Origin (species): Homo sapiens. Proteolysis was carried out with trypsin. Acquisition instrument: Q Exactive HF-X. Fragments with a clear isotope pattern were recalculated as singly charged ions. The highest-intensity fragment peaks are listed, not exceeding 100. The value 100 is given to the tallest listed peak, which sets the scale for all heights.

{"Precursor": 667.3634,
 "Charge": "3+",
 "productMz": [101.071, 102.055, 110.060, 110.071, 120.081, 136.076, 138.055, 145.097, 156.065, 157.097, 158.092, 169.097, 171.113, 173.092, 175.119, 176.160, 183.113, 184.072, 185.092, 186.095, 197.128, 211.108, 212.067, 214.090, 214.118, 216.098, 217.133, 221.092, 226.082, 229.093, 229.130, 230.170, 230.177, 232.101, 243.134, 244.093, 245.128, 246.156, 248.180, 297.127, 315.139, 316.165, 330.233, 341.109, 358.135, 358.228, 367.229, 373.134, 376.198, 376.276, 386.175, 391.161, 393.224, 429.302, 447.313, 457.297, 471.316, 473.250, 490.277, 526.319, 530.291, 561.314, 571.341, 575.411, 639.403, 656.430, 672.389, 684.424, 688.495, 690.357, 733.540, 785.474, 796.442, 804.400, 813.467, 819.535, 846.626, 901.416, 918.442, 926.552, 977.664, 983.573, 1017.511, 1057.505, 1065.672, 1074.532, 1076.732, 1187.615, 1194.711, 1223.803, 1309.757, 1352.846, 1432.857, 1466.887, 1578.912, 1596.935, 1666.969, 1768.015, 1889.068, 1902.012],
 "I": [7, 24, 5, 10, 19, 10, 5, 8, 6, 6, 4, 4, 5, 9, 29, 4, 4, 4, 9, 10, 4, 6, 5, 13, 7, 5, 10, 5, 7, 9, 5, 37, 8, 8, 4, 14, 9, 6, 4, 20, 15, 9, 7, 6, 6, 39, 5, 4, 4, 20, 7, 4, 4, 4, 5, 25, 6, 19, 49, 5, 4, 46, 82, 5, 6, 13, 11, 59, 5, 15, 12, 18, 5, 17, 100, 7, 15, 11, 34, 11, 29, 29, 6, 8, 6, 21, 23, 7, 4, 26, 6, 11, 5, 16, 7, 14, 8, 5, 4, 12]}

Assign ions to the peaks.
101.07 = Q immonium, 102.06 = E immonium, 120.08 = F immonium, 157.10 = int GV, 158.09 = y1-NH3, 169.10 = int AP, 171.11 = int IG, 175.12 = y1, 214.12 = int VN, 216.10 = int NE-CO, 217.13 = int PF-CO, 226.08 = int NE-H2O, 229.09 = int NN, 229.13 = y2-NH3, 230.17 = cleaved tag, 243.13 = int LE, 244.09 = int NE, 245.13 = int PF, 246.16 = y2, 316.17 = int APF, 330.23 = a1, 358.14 = int NNE, 358.23 = b1, 376.20 = y3-NH3, 393.22 = y3, 429.30 = a2, 457.30 = b2, 473.25 = y4-NH3, 490.28 = y4, 561.31 = y5, 571.34 = b3, 656.43 = a4, 684.42 = b4, 690.36 = y6, 785.47 = a5, 796.44 = b5-NH3, 804.40 = y7, 813.47 = b5, 901.42 = y8-NH3, 918.44 = y8, 926.55 = b6, 983.57 = b7, 1017.51 = y9, 1057.51 = y10-NH3, 1074.53 = y10, 1187.62 = y11

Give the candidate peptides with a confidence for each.
(tmt)-QVNLEIGVNNEAPFAR, very high

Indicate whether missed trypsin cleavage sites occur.
Missed sites: 0.